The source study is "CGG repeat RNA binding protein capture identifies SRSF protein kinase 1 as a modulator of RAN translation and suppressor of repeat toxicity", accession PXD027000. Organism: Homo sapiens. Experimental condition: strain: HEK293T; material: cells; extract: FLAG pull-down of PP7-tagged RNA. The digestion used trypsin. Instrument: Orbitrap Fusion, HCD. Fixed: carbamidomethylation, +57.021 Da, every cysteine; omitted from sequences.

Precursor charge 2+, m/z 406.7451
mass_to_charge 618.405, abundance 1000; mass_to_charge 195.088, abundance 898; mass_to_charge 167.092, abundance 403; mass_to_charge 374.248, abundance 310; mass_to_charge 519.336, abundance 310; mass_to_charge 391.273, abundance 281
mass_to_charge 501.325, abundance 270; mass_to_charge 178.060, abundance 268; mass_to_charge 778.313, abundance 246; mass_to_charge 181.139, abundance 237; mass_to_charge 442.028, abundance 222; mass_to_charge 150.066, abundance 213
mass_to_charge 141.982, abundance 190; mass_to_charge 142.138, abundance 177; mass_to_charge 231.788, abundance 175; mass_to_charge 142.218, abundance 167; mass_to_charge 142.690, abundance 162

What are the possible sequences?
GHVQPIR[Label:13C(6)]
Confidence: 0.99

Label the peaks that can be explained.
a2 = 167.092; y1 = 181.139; b2 = 195.088; y3-17 = 374.248; y3 = 391.273; y4-18 = 501.325; y4 = 519.336; y5 = 618.405

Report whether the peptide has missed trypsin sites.
There are none.

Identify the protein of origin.
Putative ribosomal protein eS26-like (RPS26P11, Q5JNZ5), residues 16 to 22; number of other genes with the same peptide: 1.